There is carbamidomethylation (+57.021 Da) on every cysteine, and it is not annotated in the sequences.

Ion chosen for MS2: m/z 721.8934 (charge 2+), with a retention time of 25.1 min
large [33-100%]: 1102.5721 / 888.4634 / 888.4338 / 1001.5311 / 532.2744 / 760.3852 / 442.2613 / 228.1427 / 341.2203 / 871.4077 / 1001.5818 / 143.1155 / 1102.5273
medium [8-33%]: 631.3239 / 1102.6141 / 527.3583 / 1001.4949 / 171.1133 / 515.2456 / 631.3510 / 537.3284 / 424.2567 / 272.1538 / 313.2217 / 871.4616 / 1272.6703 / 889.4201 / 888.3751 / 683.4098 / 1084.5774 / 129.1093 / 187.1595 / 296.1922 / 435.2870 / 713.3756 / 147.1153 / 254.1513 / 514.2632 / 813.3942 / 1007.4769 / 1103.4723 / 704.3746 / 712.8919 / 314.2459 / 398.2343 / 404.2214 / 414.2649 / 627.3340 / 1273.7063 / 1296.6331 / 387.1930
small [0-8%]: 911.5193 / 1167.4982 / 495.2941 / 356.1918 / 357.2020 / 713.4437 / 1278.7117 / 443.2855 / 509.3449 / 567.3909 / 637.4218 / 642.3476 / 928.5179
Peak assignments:
y1 +K	147.1153
y3 +QE	404.2214
y4 +Q	532.2744
y5 +V	631.3510
y6 +E	760.3852
y7 +Q	888.4338
y8 +I	1001.5311
y9 +T	1102.5721
y11 +GL	1272.6703
b2 +GL	171.1133
b4 +GL	341.2203
b5 +T	442.2613
b7 +IQ	683.4098
b9 +EV	911.5193
y3-NH3	387.1930
y4-H2O	514.2632
y4-NH3	515.2456
y7-NH3	871.4077
y9-H2O	1084.5774
b5-H2O	424.2567
a2	143.1155
a4	313.2217
p-H2O++	712.8919
p-NH3++	713.3756
internal-VQQ	356.1918
Best candidate: GLGLTIQEVQQEK
Confidence: secure, 99%
PTMs: none; Matched intensity: 53%; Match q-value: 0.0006; Source protein: EF hand (X801_02607, A0A1S8X4V2)

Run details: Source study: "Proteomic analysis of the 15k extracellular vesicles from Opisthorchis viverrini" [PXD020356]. The sample originates from Opisthorchis viverrini. Conditions of this sample: material: extracellular vesicles pelleting at 15,000 g (microvesicles); extract: EV cargo (luminal) proteins. Proteins were cut into peptides with trypsin. The spectra were recorded on TripleTOF 6600.